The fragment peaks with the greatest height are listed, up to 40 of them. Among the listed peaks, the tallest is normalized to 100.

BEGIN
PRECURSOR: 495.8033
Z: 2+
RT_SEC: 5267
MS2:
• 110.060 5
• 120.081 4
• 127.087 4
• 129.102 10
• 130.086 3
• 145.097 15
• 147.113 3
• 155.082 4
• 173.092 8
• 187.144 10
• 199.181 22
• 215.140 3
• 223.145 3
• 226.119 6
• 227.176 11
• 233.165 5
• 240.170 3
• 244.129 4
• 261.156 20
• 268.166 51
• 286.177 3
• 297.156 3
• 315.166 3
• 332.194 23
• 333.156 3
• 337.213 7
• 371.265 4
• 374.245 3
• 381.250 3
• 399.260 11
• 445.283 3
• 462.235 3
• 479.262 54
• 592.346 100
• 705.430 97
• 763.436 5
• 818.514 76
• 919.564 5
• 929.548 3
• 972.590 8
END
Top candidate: ATLLIFANK [secure, 99%]
Modified residues: none | Elemental formula: C47H79N11O12 | Precursor error: +1.1 ppm | Matched intensity: 91% | Bonds covered: 8 of 8 | Protein: ADP-ribosylation factor-like protein 2 (ARL2, P36404) | Position in protein: 118-126 | Order taken from the database: none
Matched peaks:
  120.081 F immonium
  129.102 y1-H2O
  130.086 y1-NH3
  145.097 a2
  147.113 y1
  155.082 b2-H2O
  173.092 b2
  187.144 int TL-CO
  199.181 int LL-CO
  215.140 int TL
  227.176 int LL
  244.129 y2-NH3
  261.156 y2
  268.166 b3-H2O
  286.177 b3
  315.166 y3-NH3
  332.194 y3
  333.156 int FAN
  371.265 a4
  374.245 int LIF
  381.250 b4-H2O
  399.260 b4
  445.283 int LIFA
  462.235 y4-NH3
  479.262 y4
  592.346 y5
  705.430 y6
  818.514 y7
  919.564 y8

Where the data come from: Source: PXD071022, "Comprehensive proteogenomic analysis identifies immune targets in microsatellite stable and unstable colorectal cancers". Organism(s): Homo sapiens. Experimental condition: material: primary tumor tissue (colon); clinical group: gastrointestinal stromal tumor; extract: HLA class I peptides (W6/32 immunoprecipitation). Prep note: protease digestion skipped. Instrument used: Orbitrap Ascend.